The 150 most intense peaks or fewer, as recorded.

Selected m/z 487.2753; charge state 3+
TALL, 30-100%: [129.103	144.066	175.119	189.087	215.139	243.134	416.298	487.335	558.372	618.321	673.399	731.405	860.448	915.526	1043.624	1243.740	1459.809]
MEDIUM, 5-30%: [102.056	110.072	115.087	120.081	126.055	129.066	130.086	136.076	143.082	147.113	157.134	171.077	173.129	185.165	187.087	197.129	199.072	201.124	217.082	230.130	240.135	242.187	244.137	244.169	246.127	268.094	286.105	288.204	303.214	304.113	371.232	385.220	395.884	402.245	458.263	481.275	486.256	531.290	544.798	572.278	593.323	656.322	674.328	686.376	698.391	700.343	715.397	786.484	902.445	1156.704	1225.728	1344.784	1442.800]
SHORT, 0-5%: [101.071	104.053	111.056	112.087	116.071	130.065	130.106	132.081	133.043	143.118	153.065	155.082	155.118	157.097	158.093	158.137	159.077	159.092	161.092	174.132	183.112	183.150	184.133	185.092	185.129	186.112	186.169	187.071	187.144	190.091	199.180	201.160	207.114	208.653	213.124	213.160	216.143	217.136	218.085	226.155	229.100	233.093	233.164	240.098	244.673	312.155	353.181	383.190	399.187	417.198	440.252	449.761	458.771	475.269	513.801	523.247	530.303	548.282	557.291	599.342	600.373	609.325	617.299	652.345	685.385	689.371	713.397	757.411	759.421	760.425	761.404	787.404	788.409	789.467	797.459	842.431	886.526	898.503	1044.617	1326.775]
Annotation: immonium E at 102.056, immonium R-NH3 at 112.087, int. AA-CO at 115.087, int. AA at 143.082, int. AL-CO at 157.134, y1-NH3 at 158.093, int. AL-CO isotope at 158.137, int. DA-CO at 159.077, int. SI-CO at 173.129, int. SI-CO isotope at 174.132, y1 at 175.119, int. SI-H2O at 183.112, int. AL at 185.129, int. DA at 187.071, a2 at 189.087, a2 isotope at 190.091, b2-H2O at 199.072, int. SI at 201.124, y3^2 at 208.653, int. EI-CO at 215.139, int. EI-CO isotope at 216.143, b2 at 217.082, b2 isotope at 218.085, int. IK at 242.187, int. EI at 243.134, int. EI isotope at 244.137, y4^2 at 244.169, y4^2 isotope at 244.673, b3-H2O at 286.105, y2 at 303.214, b3 at 304.113, b4-H2O at 399.187, y3 at 416.298, b4 at 417.198, y8^2 at 458.263, precursor-H2O^3 at 481.275, int. KEID at 486.256, y9-NH3^2 at 513.801, y5 at 558.372, b6-H2O at 656.322, y6 at 673.399, y7 at 786.484, y8-NH3 at 898.503, b8 at 902.445, y8 at 915.526, y9 at 1043.624, y10 at 1156.704, y11-H2O at 1225.728, y11 at 1243.740, y12-H2O at 1326.775, y12 at 1344.784, precursor at 1459.809
What it could be: {"DTSIKEIDAALKR": "99%"}
Monoisotopic mass: 1458.8042 Da
Error: -0.1 ppm
Cleavages seen: 12 of 12
Neutral mass: 1458.804 Da
Order not fixed by the main ion series: none

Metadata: Sampled organism(s): Trypanosoma brucei. Sample conditions: material: cells; time: bloodstream form. The proteins had been digested by trypsin. For these measurements the instrument was Q Exactive. Peaks come from MaxQuant's processed lists, in which most multiply charged fragments are given as 1+.